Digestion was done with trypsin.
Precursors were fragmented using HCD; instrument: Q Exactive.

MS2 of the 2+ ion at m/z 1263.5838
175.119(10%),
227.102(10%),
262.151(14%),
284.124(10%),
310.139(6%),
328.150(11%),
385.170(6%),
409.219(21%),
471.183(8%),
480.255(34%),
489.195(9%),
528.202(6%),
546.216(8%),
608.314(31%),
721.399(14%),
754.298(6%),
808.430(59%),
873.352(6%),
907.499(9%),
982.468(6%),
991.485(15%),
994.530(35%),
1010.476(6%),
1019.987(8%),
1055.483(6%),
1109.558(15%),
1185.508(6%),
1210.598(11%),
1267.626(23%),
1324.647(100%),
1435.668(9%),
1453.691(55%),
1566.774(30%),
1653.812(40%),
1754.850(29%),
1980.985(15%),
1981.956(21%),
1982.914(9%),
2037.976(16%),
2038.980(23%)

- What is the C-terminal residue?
  R (arginine).

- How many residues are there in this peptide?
  It has 26 residues.

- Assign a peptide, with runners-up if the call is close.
  GDTSGAGPETSLEGGTDSVSLQAFSR 0.99

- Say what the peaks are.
  175.119 → y1+
262.151 → y2+
409.219 → y3+
480.255 → y4+
608.314 → y5+
721.399 → y6+
808.430 → y7+
907.499 → y8+
994.530 → y9+
1109.558 → y10+
1210.598 → y11+
1267.626 → y12+
1324.647 → y13+
1453.691 → y14+
1566.774 → y15+
1653.812 → y16+
1754.850 → y17+
2037.976 → y20+
489.195 → b6+
546.216 → b7+
873.352 → b10+
1435.668 → y14-H2O+
982.468 → y19-NH3++
1010.476 → y20-H2O++
471.183 → b6-H2O+
528.202 → b7-H2O+
754.298 → b9-H2O+
227.102 → int PE
284.124 → int GPE
310.139 → int PET-H2O
328.150 → int PET
385.170 → int GPET
2038.980 → y20+ M+1

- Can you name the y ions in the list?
  y1, y2, y3, y4, y5, y6, y7, y8, y9, y10, y11, y12, y13, y14, y15, y16, y17 and y20.

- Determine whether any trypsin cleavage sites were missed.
  No site was missed.